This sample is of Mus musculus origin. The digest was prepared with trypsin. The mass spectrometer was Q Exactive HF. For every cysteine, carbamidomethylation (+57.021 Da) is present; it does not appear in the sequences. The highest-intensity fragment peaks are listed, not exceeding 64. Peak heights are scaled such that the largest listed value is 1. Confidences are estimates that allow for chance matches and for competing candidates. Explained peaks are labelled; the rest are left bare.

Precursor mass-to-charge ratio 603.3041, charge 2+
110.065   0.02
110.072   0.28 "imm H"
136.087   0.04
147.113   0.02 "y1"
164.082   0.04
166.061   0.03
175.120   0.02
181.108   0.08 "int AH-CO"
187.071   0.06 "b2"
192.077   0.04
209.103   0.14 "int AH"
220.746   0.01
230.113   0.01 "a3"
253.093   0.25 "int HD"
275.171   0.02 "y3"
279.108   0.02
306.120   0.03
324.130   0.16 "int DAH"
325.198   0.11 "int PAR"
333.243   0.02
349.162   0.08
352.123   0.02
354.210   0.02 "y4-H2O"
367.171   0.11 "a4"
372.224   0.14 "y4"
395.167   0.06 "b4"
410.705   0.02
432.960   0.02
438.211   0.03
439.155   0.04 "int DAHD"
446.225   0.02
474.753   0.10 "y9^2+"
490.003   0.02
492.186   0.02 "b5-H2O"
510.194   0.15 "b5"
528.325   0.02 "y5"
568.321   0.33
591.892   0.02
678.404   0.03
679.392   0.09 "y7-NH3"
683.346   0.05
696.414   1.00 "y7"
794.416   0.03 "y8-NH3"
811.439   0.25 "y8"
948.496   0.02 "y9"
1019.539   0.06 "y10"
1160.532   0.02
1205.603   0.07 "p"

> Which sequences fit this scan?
{"ADAHDPARPGAK": "99%"}

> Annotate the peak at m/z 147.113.
m/z 147.113 represents y1, namely the last residue (K), charge 1+.

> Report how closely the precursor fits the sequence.
Calculation gives m/z 603.3047, hence an error of -1.0 ppm.

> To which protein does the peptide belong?
Alpha-2-macroglobulin (A2M, Q7SIH1, Bos taurus), residues 952 to 963.